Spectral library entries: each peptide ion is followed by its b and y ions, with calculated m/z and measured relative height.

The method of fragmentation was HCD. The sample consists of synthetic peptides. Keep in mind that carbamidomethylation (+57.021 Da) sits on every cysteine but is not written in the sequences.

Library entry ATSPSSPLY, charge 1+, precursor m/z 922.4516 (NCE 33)
m/z 182.081 intensidad 30 "y1"
m/z 260.124 intensidad 20 "b3"
m/z 295.165 intensidad 170 "y2"
m/z 357.177 intensidad 30 "b4"
m/z 392.218 intensidad 999 "y3"
m/z 444.209 intensidad 30 "b5"
m/z 479.250 intensidad 250 "y4"
m/z 531.241 intensidad 70 "b6"
m/z 566.282 intensidad 10 "y5"
m/z 628.294 intensidad 20 "b7"
m/z 663.335 intensidad 360 "y6"
m/z 741.378 intensidad 30 "b8"
m/z 750.367 intensidad 100 "y7"

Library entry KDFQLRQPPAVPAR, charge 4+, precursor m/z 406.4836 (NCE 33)
m/z 172.108 intensidad 240 "y3++"
m/z 175.119 intensidad 350 "y1"
m/z 244.129 intensidad 20 "b2"
m/z 246.156 intensidad 150 "y2"
m/z 343.209 intensidad 999 "y3"
m/z 394.724 intensidad 40 "b6++"
m/z 442.277 intensidad 60 "y4"
m/z 458.754 intensidad 420 "b7++"
m/z 507.280 intensidad 190 "b8++"
m/z 513.314 intensidad 40 "y5"
m/z 555.806 intensidad 70 "b9++"
m/z 591.325 intensidad 170 "b10++"
m/z 916.500 intensidad 20 "b7"

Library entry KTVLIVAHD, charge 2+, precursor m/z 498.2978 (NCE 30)
m/z 230.150 intensidad 260 "b2"
m/z 271.104 intensidad 999 "y2"
m/z 329.218 intensidad 120 "b3"
m/z 342.141 intensidad 579 "y3"
m/z 431.779 intensidad 200 "b8++"
m/z 441.209 intensidad 519 "y4"
m/z 442.302 intensidad 80 "b4"
m/z 554.293 intensidad 539 "y5"
m/z 555.386 intensidad 120 "b5"
m/z 654.455 intensidad 100 "b6"
m/z 667.377 intensidad 679 "y6"
m/z 725.492 intensidad 360 "b7"
m/z 766.446 intensidad 859 "y7"
m/z 867.493 intensidad 839 "y8"

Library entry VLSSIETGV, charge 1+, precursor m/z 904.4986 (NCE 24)
m/z 175.108 intensidad 20 "y2"
m/z 213.160 intensidad 50 "b2"
m/z 276.155 intensidad 90 "y3"
m/z 300.192 intensidad 50 "b3"
m/z 387.224 intensidad 230 "b4"
m/z 405.198 intensidad 220 "y4"
m/z 500.308 intensidad 609 "b5"
m/z 518.282 intensidad 150 "y5"
m/z 605.314 intensidad 180 "y6"
m/z 629.350 intensidad 999 "b6"
m/z 692.346 intensidad 380 "y7"
m/z 730.398 intensidad 759 "b7"
m/z 787.420 intensidad 490 "b8"
m/z 805.430 intensidad 70 "y8"

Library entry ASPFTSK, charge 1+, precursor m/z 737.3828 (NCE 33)
m/z 147.113 intensidad 100 "y1"
m/z 159.076 intensidad 20 "b2"
m/z 234.145 intensidad 180 "y2"
m/z 256.129 intensidad 50 "b3"
m/z 335.193 intensidad 529 "y3"
m/z 403.198 intensidad 60 "b4"
m/z 482.261 intensidad 110 "y4"
m/z 504.245 intensidad 60 "b5"
m/z 579.314 intensidad 999 "y5"
m/z 591.277 intensidad 20 "b6"
m/z 666.346 intensidad 120 "y6"

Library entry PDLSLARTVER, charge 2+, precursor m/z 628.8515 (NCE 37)
m/z 175.119 intensidad 373 "y1"
m/z 213.087 intensidad 274 "b2"
m/z 304.162 intensidad 22 "y2"
m/z 326.171 intensidad 66 "b3"
m/z 366.212 intensidad 11 "y6++"
m/z 403.230 intensidad 22 "y3"
m/z 413.203 intensidad 44 "b4"
m/z 422.754 intensidad 22 "y7++"
m/z 466.270 intensidad 22 "y8++"
m/z 504.278 intensidad 66 "y4"
m/z 522.812 intensidad 999 "y9++"
m/z 580.325 intensidad 44 "y10++"
m/z 753.425 intensidad 22 "b7"
m/z 854.473 intensidad 11 "b8"
m/z 931.532 intensidad 11 "y8"
m/z 953.541 intensidad 22 "b9"
m/z 1082.584 intensidad 110 "b10"

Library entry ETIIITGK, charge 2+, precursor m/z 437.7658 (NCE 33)
m/z 147.113 intensidad 140 "y1"
m/z 204.134 intensidad 430 "y2"
m/z 231.098 intensidad 60 "b2"
m/z 266.179 intensidad 20 "y5++"
m/z 305.182 intensidad 999 "y3"
m/z 344.182 intensidad 20 "b3"
m/z 418.266 intensidad 769 "y4"
m/z 531.350 intensidad 559 "y5"
m/z 644.434 intensidad 200 "y6"
m/z 745.482 intensidad 30 "y7"

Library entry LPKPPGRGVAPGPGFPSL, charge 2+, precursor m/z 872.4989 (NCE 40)
m/z 132.102 intensidad 40 "y1"
m/z 211.144 intensidad 180 "b2"
m/z 219.134 intensidad 390 "y2"
m/z 316.187 intensidad 999 "y3"
m/z 339.239 intensidad 170 "b3"
m/z 436.292 intensidad 80 "b4"
m/z 463.255 intensidad 130 "y4"
m/z 617.329 intensidad 100 "y6"
m/z 641.375 intensidad 40 "b14++"
m/z 674.351 intensidad 30 "y7"
m/z 703.383 intensidad 40 "y15++"
m/z 746.467 intensidad 50 "b7"
m/z 771.404 intensidad 180 "y8"
m/z 803.489 intensidad 30 "b8"
m/z 842.441 intensidad 40 "y9"
m/z 902.557 intensidad 40 "b9"
m/z 973.594 intensidad 140 "b10"
m/z 1127.668 intensidad 110 "b12"
m/z 1211.653 intensidad 60 "y13"
m/z 1281.743 intensidad 120 "b14"
m/z 1308.706 intensidad 290 "y14"
m/z 1405.759 intensidad 639 "y15"
m/z 1428.811 intensidad 60 "b15"
m/z 1533.854 intensidad 100 "y16"
m/z 1630.906 intensidad 20 "y17"

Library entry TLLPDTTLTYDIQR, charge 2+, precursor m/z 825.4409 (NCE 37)
m/z 175.119 intensidad 270 "y1"
m/z 215.139 intensidad 959 "b2"
m/z 303.178 intensidad 100 "y2"
m/z 328.223 intensidad 30 "b3"
m/z 416.262 intensidad 480 "y3"
m/z 531.289 intensidad 120 "y4"
m/z 694.352 intensidad 280 "y5"
m/z 795.400 intensidad 589 "y6"
m/z 908.484 intensidad 330 "y7"
m/z 1009.531 intensidad 280 "y8"
m/z 1110.579 intensidad 470 "y9"
m/z 1225.606 intensidad 320 "y10"
m/z 1322.659 intensidad 999 "y11"
m/z 1435.743 intensidad 70 "y12"